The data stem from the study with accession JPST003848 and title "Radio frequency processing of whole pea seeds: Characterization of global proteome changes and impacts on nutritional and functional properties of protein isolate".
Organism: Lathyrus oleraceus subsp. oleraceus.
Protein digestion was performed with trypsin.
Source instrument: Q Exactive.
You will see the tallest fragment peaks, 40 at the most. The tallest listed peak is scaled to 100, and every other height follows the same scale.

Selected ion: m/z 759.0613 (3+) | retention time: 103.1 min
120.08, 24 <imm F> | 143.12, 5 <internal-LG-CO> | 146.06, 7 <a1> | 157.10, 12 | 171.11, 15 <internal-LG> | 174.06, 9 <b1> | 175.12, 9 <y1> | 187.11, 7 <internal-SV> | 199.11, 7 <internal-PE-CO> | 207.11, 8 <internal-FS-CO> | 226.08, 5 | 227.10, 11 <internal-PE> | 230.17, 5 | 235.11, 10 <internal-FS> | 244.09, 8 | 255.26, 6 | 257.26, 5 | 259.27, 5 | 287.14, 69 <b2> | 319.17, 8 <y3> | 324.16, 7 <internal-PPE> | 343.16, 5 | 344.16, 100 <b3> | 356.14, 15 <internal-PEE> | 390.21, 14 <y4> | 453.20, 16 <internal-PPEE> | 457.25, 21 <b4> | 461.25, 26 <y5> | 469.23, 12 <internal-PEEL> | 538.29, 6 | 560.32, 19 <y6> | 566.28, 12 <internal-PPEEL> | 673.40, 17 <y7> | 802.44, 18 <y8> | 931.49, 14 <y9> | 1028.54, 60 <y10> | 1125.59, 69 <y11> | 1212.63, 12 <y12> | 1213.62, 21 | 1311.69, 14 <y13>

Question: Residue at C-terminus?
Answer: The residue is arginine (R).

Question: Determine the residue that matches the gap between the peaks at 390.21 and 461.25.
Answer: Gap 71.04: alanine (A), residue mass 71.04.

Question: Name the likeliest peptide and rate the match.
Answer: (ac)-MLGIFSSSVVSPPEELVAAGSR (confident, 99%)

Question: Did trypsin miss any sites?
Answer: No, none.